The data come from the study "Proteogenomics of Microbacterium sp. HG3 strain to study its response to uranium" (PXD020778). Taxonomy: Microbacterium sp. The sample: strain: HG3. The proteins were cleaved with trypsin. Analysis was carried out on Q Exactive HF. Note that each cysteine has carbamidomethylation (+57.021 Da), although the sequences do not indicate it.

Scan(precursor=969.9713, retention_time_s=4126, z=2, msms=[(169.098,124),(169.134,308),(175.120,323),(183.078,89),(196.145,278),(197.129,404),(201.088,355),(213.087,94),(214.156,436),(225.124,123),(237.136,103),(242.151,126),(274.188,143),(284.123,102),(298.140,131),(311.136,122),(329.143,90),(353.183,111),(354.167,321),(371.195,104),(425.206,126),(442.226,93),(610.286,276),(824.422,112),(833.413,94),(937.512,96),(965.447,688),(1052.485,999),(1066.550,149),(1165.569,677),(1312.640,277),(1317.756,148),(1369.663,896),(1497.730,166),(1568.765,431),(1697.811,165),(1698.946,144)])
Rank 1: QIEAQGFISPAACYEVR [99%]
Monoisotopic mass: 1937.9305 Da | Precursor error: -1.3 ppm | Bond coverage: 10 of 16
Interpreted peaks: 1052.485 y9; 1369.663 y12; 965.447 y8; 1165.569 y10; 214.156 a2; 1568.765 y14; 201.088 int(EA); 175.120 y1; 354.167 b3-NH3; 1312.640 y11; 610.286 b6-NH3; 1497.730 y13; 1697.811 y15; 274.188 y2; 242.151 b2; 425.206 b4-NH3; 169.098 int(PA); 225.124 b2-NH3; 353.183 b3-H2O; 371.195 b3; 442.226 b4; 183.078 int(EA-H2O)